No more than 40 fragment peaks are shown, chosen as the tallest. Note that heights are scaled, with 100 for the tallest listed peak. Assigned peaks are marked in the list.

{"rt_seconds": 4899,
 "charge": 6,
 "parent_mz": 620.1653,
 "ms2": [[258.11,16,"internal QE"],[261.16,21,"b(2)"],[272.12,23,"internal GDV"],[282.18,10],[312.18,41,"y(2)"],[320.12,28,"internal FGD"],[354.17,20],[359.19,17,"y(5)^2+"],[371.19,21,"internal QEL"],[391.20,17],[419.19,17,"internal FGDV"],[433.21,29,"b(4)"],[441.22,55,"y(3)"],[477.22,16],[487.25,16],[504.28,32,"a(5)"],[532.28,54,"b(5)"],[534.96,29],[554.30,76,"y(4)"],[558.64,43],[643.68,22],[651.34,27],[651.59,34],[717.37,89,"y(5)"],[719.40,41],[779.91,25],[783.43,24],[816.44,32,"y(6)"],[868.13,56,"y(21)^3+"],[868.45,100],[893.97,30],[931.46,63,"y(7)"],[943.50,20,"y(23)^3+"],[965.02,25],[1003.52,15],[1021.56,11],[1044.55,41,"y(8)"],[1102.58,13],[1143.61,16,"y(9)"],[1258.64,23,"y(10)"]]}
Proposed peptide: LFGDVVQELLPEYKEKEVVNKDVLDVYIEHR
Reliability: good
Competing matches: -
Formula: C170H267N41O52 | Calculated monoisotopic mass: 3714.9509 Da | Precursor mass error: -0.7 ppm | Intensity explained: 60% | Bond coverage: 14 of 30 | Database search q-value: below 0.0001 | Protein match: DNA replication licensing factor MCM7 (Mcm7, Q61881) | Residues: 76-106 | Organism: Mus musculus | Observed mass: 3714.948 Da | Stretches of unproven order: L1-F2, G3-D4, V6-E8, P11-K21, H30-R31

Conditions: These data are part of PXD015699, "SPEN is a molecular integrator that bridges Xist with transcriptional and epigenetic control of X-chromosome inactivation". The sample analysed here came from Mus musculus. Conditions of this sample: material: nuclear extract; extract: GFP-trap immunoprecipitate. Digestion of the proteins employed trypsin. These are HCD spectra acquired on Q Exactive HF-X.